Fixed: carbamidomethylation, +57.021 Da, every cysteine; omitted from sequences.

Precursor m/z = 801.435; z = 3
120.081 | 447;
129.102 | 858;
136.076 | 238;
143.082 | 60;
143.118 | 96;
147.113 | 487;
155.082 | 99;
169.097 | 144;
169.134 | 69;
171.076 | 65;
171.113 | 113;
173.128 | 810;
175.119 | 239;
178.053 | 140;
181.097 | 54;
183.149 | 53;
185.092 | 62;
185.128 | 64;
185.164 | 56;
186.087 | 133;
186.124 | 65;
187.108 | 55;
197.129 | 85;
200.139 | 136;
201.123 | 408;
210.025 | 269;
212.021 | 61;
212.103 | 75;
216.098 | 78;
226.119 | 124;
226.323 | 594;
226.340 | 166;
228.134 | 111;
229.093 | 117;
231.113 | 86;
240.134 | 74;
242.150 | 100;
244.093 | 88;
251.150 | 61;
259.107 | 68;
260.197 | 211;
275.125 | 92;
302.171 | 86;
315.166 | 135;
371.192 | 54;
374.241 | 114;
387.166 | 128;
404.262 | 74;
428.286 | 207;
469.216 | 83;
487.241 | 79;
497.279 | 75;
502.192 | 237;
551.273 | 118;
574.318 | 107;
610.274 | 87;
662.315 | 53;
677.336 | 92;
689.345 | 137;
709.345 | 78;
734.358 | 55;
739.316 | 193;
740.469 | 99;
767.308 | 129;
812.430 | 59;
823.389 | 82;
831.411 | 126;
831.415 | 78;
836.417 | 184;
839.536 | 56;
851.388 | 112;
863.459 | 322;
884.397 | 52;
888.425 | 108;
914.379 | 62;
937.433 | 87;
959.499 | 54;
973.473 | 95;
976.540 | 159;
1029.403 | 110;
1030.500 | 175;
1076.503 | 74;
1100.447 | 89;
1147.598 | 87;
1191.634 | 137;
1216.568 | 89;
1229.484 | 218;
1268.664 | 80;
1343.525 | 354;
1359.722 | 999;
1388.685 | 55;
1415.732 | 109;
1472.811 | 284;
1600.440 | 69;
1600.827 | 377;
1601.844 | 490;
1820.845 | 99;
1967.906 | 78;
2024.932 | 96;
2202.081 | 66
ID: TVTSGGIQSVLPASQLGSTVDTKR
Conf.: 0.90
Modifications: none | Calculated mass: 2401.2813 Da | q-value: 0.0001 | Protein match: Rab11 family-interacting protein 5 (Rab11fip5, A0A0G2K1W1) | Residues: 1225-1248 | Taxon: Rattus norvegicus | Measured neutral mass: 2401.283 Da | Residues the ladder does not order: T1-V2, S4-S9, P12-A13, S14-Q15, G17-D21, T22-K23
Matched peaks:
1359.722 y13
173.128 a2
201.123 b2
863.459 y8
1472.811 y14
175.119 y1
976.540 y9
1191.634 y11
315.166 QSV internal
228.134 GGI internal
302.171 b3
831.415 b9
404.262 y3
371.192 b4-H2O

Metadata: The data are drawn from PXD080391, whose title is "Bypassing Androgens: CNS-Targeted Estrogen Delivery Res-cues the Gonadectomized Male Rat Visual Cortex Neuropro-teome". The material is from Rattus norvegicus. Sample details: strain: Brown Norway; material: visual cortex. Proteolytic enzyme: trypsin. MS instrument: Orbitrap Exploris 480.